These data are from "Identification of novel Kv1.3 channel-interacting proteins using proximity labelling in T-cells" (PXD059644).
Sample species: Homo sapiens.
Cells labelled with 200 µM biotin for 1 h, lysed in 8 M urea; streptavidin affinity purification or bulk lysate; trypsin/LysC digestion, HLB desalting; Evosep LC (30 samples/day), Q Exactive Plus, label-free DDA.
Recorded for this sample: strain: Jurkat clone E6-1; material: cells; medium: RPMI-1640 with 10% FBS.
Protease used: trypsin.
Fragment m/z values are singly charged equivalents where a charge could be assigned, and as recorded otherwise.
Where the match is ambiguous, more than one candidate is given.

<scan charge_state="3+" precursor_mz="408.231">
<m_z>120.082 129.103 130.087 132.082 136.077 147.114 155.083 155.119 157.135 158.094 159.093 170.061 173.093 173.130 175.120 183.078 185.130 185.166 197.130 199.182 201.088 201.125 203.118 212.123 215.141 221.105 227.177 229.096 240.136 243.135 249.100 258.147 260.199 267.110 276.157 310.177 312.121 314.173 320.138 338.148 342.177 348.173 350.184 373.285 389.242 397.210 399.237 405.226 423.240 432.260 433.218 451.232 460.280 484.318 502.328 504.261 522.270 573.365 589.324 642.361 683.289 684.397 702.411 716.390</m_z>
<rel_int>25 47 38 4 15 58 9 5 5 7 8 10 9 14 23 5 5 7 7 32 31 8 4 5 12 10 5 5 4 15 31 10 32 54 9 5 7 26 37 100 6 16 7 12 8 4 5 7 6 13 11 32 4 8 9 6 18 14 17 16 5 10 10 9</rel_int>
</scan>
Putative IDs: {"EHALAQAELLK": "99%"}
Modifications: none
Calculated monoisotopic mass: 1221.6717 Da
Matched intensity: 67%
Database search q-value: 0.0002
Species: Homo sapiens
Measured neutral mass: 1221.671 Da
Order taken from the database: E1-H2
Marked peaks: 129.103 y1-H2O | 130.087 y1-NH3 | 147.114 y1 | 157.135 AL-CO internal | 173.093 AE-CO internal | 183.078 AE-H2O internal | 185.130 AL internal | 199.182 LL-CO internal | 201.088 AE internal | 215.141 EL-CO internal | 227.177 LL internal | 243.135 EL internal | 249.100 b2-H2O | 260.199 y2 | 267.110 b2 | 314.173 AEL internal | 320.138 b3-H2O | 338.148 b3 | 373.285 y3 | 423.240 a4 | 433.218 b4-H2O | 451.232 b4 | 484.318 y4-H2O | 502.328 y4 | 504.261 b5-H2O | 522.270 b5 | 573.365 y5 | 684.397 y6-NH3